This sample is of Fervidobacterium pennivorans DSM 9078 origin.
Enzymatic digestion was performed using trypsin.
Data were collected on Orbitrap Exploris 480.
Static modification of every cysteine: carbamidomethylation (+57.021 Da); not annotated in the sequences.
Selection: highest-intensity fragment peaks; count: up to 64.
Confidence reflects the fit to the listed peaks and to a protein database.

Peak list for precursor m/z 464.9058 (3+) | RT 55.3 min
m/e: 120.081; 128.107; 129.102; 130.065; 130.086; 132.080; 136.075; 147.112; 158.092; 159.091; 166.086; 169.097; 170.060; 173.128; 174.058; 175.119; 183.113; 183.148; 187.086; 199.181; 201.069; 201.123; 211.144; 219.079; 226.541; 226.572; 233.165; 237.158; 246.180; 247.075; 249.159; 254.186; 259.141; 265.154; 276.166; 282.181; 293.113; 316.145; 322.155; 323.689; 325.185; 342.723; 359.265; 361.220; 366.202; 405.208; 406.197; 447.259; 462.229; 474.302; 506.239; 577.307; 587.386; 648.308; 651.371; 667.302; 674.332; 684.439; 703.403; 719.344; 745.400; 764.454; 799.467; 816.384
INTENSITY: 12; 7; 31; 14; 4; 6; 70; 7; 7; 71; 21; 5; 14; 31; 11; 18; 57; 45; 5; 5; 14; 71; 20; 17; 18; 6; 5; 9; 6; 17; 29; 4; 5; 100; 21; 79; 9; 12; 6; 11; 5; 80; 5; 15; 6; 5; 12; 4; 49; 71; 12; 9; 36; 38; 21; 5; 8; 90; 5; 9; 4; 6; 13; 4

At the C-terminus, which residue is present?
It is arginine (R).

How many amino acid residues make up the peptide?
11 amino acid residues.

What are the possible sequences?
VKWYPAWGETR (very high, 99%)

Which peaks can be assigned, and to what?
imm. Y at 136.075 | y1-NH3 at 158.092 | imm. W at 159.091 | y1 at 175.119 | b2-NH3 at 211.144 | y2-NH3 at 259.141 | y2 at 276.166 | y5-NH3++ at 316.145 | y3 at 405.208 | y4 at 462.229 | b4 at 577.307 | y5 at 648.308 | y6 at 719.344 | b6 at 745.400
Another precursor seems to contribute: MDPILSVR, charge 2, m/z 465.76; its peaks: b2 at 247.075 | y3 at 361.220 | y4 at 474.302 | y5 at 587.386 | y6 at 684.439 | y7 at 799.467